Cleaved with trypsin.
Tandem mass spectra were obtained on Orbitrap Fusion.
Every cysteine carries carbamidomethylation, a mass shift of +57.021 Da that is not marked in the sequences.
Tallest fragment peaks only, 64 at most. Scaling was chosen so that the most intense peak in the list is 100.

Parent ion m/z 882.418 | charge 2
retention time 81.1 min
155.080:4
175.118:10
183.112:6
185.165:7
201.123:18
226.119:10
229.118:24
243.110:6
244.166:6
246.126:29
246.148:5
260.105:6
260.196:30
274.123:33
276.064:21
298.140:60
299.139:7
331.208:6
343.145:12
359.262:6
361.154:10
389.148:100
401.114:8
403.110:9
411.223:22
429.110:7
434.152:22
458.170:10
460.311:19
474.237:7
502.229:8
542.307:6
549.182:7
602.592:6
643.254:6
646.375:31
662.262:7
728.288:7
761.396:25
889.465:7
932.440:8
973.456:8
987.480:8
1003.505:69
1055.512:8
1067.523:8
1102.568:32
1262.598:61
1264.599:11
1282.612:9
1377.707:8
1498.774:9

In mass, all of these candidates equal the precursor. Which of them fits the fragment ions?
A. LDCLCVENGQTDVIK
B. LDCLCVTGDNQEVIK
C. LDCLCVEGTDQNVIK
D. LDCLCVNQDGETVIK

Answer: D
Per candidate, the matched b and y ions number 9 for A, 9 for B, 9 for C and 13 for D.

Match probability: 0.99
What each peak is:
389.148	b3
1003.505	y9
1262.598	y11
274.123	internal CL
1102.568	y10
646.375	y6
260.196	y2
246.126	internal CL-CO
761.396	y7
229.118	b2
434.152	internal CLC
276.064	internal DC
460.311	y4
201.123	a2
361.154	a3
502.229	b4
889.465	y8
474.237	a4
662.262	b5
243.110	internal NQ
260.105	internal CV
359.262	y3